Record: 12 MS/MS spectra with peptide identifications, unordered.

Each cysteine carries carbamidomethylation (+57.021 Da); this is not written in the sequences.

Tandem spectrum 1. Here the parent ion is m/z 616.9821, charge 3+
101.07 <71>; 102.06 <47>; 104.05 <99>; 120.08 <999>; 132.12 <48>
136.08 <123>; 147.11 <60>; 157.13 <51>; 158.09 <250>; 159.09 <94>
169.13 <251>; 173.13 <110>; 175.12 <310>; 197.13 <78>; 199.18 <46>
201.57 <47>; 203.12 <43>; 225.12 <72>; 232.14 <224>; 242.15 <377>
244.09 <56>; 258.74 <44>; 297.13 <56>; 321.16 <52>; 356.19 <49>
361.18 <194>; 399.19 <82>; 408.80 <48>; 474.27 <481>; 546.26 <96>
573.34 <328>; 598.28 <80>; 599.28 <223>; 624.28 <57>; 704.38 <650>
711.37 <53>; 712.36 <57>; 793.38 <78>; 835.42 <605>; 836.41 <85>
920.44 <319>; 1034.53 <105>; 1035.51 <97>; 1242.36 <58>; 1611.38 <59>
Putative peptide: LQPVSFDQVMMVLEGR
Estimated confidence: confident
Organism: Trypanosoma brucei | Residues whose order the peaks leave open: L1-Q2, P3-V9
Assigned peaks: imm(F) 120.08, y6 704.38, y7 835.42, y4 474.27, b2 242.15, y5 573.34, y1 175.12, internal-PV-CO 169.13, y1-NH3 158.09, y2 232.14, y3 361.18, imm(M) 104.05, internal-PVSFD 546.26, internal-PV 197.13, b2-NH3 225.12, imm(Q) 101.07, internal-DQ 244.09, imm(E) 102.06

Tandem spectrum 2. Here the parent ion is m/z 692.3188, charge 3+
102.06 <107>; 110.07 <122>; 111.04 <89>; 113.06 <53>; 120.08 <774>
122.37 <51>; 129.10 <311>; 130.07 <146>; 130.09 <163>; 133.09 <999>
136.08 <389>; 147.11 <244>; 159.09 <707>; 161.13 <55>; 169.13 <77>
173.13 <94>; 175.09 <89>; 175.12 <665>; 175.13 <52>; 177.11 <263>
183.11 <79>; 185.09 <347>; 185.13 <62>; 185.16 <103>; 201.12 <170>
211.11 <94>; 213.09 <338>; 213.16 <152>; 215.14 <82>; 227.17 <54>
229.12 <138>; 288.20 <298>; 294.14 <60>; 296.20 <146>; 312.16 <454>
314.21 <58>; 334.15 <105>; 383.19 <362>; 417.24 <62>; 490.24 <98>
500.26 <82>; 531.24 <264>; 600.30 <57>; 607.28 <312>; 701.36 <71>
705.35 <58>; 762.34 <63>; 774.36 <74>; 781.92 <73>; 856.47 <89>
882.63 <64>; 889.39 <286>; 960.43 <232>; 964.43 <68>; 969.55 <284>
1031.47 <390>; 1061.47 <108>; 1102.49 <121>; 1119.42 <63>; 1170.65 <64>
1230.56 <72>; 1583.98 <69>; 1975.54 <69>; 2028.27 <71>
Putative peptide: DPVAFWEQAAADFHWER
Estimated confidence: confident
Organism: Trypanosoma brucei | Residues whose order the peaks leave open: D1-P2, F5-E7, F13-H14, W15-E16
Assigned peaks: imm(F) 120.08, imm(W) 159.09, y1 175.12, b3 312.16, y8 1031.47, b4 383.19, a2 185.09, b2 213.09, y10-NH3 2+ 607.28, y6 889.39, y7 960.43, imm(H) 110.07, y9 1102.49, imm(E) 102.06, internal-FW 334.15, y3 490.24, y5 774.36, y10 1230.56, b3-H2O 294.14

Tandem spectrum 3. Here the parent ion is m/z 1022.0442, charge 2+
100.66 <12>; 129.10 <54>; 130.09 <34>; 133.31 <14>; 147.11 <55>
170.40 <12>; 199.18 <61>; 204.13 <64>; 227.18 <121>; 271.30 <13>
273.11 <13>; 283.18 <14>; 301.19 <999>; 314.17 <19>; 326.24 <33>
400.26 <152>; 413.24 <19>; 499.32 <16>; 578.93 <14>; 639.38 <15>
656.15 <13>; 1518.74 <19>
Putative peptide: ILVEAGTM[Oxidation]GTGGNVDIVVPGK
Estimated confidence: fairly confident
Organism: Trypanosoma brucei | Residues whose order the peaks leave open: E4-I16
Assigned peaks: y3 301.19, y4 400.26, b2 227.18, y2 204.13, a2 199.18, y1 147.11, y1-H2O 129.10, y1-NH3 130.09, b3 326.24, internal-LVEA 413.24, y5 499.32, y3-H2O 283.18

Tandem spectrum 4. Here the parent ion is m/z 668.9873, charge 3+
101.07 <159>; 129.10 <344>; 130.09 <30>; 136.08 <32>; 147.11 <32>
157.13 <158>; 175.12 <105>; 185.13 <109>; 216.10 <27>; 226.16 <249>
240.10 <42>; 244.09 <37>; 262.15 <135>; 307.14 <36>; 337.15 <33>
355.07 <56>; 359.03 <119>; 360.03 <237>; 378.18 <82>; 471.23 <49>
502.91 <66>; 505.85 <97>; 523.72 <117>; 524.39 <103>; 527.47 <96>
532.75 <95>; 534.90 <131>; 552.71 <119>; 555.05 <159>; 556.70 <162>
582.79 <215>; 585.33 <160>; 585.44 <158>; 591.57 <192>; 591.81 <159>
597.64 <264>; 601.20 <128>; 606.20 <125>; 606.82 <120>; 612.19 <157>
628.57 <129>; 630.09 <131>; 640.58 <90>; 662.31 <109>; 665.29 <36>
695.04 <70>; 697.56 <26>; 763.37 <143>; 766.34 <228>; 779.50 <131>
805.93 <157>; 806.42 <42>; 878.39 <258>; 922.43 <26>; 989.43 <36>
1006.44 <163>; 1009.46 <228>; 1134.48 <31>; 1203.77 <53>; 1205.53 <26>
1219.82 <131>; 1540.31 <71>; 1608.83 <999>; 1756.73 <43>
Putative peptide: LATEKEQAQQDTTEQER
Estimated confidence: fairly confident
Organism: Trypanosoma brucei | Residues whose order the peaks leave open: L1-A2, T3-Q7, A8-Q9, T13-E16
Assigned peaks: y7 878.39, y8 1006.44, imm(Q) 101.07, a2 157.13, y6 763.37, b2 185.13, y5 662.31, y1 175.12, y8-NH3 989.43, y10 1205.53

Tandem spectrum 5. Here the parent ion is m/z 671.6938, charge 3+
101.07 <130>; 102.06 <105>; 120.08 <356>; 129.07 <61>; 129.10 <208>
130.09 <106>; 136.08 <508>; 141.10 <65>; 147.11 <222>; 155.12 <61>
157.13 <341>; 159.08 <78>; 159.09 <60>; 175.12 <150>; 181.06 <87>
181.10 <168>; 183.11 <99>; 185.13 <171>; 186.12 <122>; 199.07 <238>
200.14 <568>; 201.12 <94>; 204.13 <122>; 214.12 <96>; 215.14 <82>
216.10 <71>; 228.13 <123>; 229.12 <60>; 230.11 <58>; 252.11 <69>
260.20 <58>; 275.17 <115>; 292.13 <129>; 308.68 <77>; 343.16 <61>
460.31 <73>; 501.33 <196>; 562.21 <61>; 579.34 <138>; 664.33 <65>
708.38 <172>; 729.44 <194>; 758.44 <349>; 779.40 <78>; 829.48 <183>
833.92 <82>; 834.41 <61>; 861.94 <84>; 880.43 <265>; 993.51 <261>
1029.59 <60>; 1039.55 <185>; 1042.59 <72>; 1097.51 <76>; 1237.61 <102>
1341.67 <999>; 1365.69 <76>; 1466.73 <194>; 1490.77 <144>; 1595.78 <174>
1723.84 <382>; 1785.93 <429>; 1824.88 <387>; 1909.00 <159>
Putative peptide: NINEQQEKNDLQVSLLK
Estimated confidence: fairly confident
Organism: Trypanosoma brucei | Residues whose order the peaks leave open: N1-I2, N3-K8, N9-V13, S14-L15
Assigned peaks: a2 200.14, y15 1785.93, y1 147.11, y1-H2O 129.10, imm(Q) 101.07, b2 228.13, y1-NH3 130.09, imm(E) 102.06, y4 460.31, y9 1029.59, y2 260.20

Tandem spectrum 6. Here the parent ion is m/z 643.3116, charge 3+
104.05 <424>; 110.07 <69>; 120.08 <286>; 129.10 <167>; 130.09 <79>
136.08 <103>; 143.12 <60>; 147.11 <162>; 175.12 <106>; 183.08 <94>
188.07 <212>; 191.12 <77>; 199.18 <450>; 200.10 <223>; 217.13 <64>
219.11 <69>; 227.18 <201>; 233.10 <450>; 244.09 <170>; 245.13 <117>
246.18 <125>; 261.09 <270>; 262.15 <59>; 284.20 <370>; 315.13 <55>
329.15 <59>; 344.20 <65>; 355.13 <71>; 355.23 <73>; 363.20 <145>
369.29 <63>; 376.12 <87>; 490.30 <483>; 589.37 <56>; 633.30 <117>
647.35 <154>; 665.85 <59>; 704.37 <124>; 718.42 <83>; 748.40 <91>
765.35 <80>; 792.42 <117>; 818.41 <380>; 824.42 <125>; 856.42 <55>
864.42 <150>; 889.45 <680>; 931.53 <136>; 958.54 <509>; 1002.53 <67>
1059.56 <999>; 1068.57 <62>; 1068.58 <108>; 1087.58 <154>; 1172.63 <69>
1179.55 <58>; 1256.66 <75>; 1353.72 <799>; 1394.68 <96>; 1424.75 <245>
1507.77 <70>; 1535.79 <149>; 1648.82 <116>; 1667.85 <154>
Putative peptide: MEDQAPSTHNVEVPFVK
Estimated confidence: confident
Organism: Trypanosoma brucei | Residues whose order the peaks leave open: M1-E2, S7-T8, N10-V11, P14-F15
Assigned peaks: y12 1353.72, y4 490.30, a2 233.10, imm(M) 104.05, imm(F) 120.08, b2 261.09, y13 1424.75, y1-H2O 129.10, y1 147.11, y15 1667.85, y14-NH3 1535.79, y8 931.53, y2 246.18, y13-NH3 2+ 704.37, y9 1068.58, b3 376.12, y6 718.42, y1-NH3 130.09, y11 1256.66, imm(H) 110.07, internal-VPF 344.20, y5 589.37, internal-DQA 315.13

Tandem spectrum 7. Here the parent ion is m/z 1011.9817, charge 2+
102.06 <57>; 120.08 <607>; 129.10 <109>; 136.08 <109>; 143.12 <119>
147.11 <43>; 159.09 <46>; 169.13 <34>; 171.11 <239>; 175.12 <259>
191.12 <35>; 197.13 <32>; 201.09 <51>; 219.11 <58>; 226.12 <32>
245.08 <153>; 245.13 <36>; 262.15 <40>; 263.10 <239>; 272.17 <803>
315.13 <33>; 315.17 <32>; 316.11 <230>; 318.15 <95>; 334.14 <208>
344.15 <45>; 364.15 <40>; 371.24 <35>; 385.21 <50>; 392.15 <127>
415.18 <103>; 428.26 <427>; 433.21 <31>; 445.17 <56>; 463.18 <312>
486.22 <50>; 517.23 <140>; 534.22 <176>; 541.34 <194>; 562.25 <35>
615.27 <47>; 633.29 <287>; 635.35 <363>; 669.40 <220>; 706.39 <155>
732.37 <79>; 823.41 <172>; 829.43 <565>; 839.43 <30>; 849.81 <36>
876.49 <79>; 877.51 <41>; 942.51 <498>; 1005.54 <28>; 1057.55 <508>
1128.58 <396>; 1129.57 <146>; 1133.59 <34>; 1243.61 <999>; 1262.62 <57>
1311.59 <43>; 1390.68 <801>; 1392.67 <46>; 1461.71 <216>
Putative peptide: VAFDEAFDADICGALGVPR
Estimated confidence: confident
Organism: Trypanosoma brucei | Residues whose order the peaks leave open: V1-A2, F3-D4, G13-A14
Assigned peaks: y12 1243.61, y2 272.17, y13 1390.68, imm(F) 120.08, y8 829.43, y10 1057.55, y9 942.51, y4 428.26, y11 1128.58, internal-AFDE 463.18, b6 633.29, y1 175.12, internal-FD 263.10, b2 171.11, internal-DEA 316.11, y7 669.40, y14 1461.71, internal-AFD 334.14, y5 541.34, internal-DE 245.08, internal-FDE 392.15, a2 143.12, internal-DADI 415.18, internal-AF 219.11, imm(E) 102.06, internal-EA 201.09, b6-H2O 615.27, internal-AF-CO 191.12, b5 562.25, y3 371.24, internal-VP-CO 169.13, internal-VP 197.13, b4 433.21

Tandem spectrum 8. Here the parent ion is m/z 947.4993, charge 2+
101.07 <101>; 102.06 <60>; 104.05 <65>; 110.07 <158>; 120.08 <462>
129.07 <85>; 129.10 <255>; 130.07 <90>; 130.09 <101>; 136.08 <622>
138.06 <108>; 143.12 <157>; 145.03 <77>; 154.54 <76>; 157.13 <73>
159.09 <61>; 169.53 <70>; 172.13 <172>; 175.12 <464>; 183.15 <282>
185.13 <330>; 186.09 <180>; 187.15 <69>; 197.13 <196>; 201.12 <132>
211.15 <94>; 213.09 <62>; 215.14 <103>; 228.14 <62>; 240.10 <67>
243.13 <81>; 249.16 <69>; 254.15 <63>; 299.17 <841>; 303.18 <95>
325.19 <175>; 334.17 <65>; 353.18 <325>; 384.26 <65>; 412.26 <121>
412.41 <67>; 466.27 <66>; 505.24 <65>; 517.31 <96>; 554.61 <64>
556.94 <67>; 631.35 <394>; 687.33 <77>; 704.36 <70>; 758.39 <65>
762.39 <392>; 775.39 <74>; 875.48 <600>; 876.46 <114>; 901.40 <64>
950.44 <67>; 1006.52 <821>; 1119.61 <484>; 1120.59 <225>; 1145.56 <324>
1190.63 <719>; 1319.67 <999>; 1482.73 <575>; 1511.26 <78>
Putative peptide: LANLYEALMLMNTIQR
Estimated confidence: confident
Organism: Trypanosoma brucei | Residues whose order the peaks leave open: L1-A2, T13-I14
Assigned peaks: y11 1319.67, b3 299.17, y8 1006.52, y10 1190.63, imm(Y) 136.08, y7 875.48, y12 1482.73, y9 1119.61, y1 175.12, y5 631.35, y6 762.39, b2 185.13, internal-AN 186.09, b4 412.26, imm(Q) 101.07, y4 517.31, y2 303.18, b6-NH3 687.33, b7 775.39, a2 157.13, b6 704.36, a4 384.26, imm(M) 104.05, internal-NL 228.14, imm(E) 102.06

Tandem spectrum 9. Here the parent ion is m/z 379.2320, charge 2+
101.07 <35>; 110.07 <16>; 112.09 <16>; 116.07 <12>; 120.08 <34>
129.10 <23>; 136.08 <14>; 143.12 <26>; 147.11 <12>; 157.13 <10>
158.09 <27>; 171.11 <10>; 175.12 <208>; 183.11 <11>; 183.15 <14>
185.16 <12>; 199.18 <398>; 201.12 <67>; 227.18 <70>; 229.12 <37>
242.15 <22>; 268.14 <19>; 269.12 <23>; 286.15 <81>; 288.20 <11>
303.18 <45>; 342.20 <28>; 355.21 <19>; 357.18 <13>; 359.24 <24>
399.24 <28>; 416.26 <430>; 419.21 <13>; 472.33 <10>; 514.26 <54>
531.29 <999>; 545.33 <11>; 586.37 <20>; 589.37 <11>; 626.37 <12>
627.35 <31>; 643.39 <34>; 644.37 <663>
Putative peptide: LDLGALR
Estimated confidence: confident
Organism: Trypanosoma brucei | Residues whose order the peaks leave open: none
Assigned peaks: y6 644.37, y4 416.26, y1 175.12, a2 201.12, b2 229.12, y6-NH3 627.35, b3 342.20, y4-NH3 399.24, y1-NH3 158.09, internal-LG-CO 143.12, y3 359.24, internal-LGA 242.15, imm(R-NH3) 112.09, internal-DLGA 357.18, y6-H2O 626.37, y2 288.20, internal-LG 171.11

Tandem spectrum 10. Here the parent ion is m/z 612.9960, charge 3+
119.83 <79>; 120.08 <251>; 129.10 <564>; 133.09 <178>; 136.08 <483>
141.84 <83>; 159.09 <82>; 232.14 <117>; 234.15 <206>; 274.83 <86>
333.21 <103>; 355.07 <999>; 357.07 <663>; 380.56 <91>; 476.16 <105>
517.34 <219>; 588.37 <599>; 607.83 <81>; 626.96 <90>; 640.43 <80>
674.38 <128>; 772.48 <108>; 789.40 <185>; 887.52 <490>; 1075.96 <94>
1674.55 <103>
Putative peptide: YKFPEDAVDAIAALVSK
Estimated confidence: fairly confident
Organism: Trypanosoma brucei | Residues whose order the peaks leave open: Y1-V8, A10-I11, A13-L14, S16-K17
Assigned peaks: y6 588.37, y1-H2O 129.10, y9 887.52, imm(Y) 136.08, imm(F) 120.08, y5 517.34, y2 234.15, y8 772.48, y3 333.21

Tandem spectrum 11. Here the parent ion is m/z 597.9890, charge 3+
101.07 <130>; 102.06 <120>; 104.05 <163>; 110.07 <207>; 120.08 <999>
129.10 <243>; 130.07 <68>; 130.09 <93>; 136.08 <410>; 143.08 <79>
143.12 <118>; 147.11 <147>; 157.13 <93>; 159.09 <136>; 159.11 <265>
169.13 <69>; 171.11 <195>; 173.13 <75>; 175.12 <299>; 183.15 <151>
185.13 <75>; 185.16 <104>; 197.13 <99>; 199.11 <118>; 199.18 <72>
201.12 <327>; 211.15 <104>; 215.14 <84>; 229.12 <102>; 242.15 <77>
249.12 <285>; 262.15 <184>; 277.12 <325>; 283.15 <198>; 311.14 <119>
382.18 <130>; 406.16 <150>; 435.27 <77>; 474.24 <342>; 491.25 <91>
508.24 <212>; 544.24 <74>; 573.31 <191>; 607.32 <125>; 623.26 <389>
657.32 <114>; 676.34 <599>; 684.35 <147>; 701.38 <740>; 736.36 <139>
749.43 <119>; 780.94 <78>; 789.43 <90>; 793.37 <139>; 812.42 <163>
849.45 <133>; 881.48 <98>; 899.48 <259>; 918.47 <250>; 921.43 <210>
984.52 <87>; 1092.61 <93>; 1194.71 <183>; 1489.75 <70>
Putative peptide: FYALSTPLPTPITNEK
Estimated confidence: fairly confident
Residues whose order the peaks leave open: F1-Y2, L4-L8, P9-T10, P11-I12, T13-E15
Assigned peaks: imm(F) 120.08, y6 701.38, imm(Y) 136.08, y8 899.48, y1-H2O 129.10, a2 283.15, y6-NH3 684.35, y1 147.11, b3 382.18, imm(E) 102.06, b2 311.14, y8-H2O 881.48, y1-NH3 130.09, y4 491.25

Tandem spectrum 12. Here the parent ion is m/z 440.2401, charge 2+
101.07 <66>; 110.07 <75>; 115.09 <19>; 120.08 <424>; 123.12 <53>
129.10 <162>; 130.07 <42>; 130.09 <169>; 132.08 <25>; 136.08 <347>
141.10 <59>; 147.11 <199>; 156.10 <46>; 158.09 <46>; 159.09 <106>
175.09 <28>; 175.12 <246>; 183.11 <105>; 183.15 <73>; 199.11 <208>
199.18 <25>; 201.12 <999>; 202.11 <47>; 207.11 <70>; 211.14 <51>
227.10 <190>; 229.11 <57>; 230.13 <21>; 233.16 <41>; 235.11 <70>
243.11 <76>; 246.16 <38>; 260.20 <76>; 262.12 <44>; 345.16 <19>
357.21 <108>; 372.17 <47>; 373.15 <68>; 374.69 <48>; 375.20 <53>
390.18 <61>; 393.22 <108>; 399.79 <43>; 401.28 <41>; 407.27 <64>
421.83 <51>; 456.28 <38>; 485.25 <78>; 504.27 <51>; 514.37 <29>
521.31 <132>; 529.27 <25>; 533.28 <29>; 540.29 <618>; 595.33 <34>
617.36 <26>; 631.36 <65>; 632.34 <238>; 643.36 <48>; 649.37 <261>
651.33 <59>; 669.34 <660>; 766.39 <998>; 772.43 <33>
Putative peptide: LPEFFAR
Estimated confidence: confident
Organism: Trypanosoma brucei | Residues whose order the peaks leave open: none
Assigned peaks: y6 766.39, y5 669.34, y4 540.29, imm(F) 120.08, y1 175.12, y3 393.22, a2 183.15, y5-H2O 651.33, b2 211.14, y6-H2O 2+ 374.69, y1-NH3 158.09, y2 246.16

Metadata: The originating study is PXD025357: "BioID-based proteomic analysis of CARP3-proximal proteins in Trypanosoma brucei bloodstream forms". Organism: Trypanosoma brucei. Digestion protease: trypsin. The experiment used Q Exactive as its mass spectrometer. The peak lists were processed by MaxQuant, which moves fragments of known charge to their 1+ m/z.